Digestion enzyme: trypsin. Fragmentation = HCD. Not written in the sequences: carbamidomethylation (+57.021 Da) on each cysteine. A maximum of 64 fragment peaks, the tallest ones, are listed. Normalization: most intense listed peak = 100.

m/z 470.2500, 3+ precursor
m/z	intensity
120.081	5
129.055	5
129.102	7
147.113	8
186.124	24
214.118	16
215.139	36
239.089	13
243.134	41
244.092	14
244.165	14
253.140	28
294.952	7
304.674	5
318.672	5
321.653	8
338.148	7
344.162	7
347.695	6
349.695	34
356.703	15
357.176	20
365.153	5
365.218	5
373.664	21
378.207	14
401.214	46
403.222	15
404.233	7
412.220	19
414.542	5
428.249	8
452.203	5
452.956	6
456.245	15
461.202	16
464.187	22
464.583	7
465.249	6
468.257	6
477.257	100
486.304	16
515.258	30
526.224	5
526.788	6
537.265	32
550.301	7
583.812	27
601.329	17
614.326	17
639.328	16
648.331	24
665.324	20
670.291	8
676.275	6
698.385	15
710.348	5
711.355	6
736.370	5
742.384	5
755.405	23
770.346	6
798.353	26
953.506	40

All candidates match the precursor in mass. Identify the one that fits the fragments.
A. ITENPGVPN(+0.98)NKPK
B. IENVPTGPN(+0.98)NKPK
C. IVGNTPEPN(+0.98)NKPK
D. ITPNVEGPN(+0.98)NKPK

Which one? B, IENVPTGPN(+0.98)NKPK. Match counts for b and y ions: 9 for A, 16 for B, 8 for C and 11 for D.

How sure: very likely, 95%
Fragment annotation: 147.11 = y1, 244.17 = y2, 486.30 = y4, 601.33 = y5, 698.39 = y6, 349.70 = y6^2+, 755.41 = y7, 378.21 = y7^2+, 953.51 = y9, 477.26 = y9^2+, 526.79 = y10^2+, 583.81 = y11^2+, 648.33 = y12^2+, 243.13 = b2, 357.18 = b3, 456.25 = b4, 129.10 = y1-H2O, 468.26 = y9-H2O^2+, 639.33 = y12-H2O^2+, 215.14 = a2, 428.25 = a4, 464.58 = precursor-NH3^3+, 186.12 = int NV-CO, 214.12 = int NV, 244.09 = int EN, 412.22 = int NVPT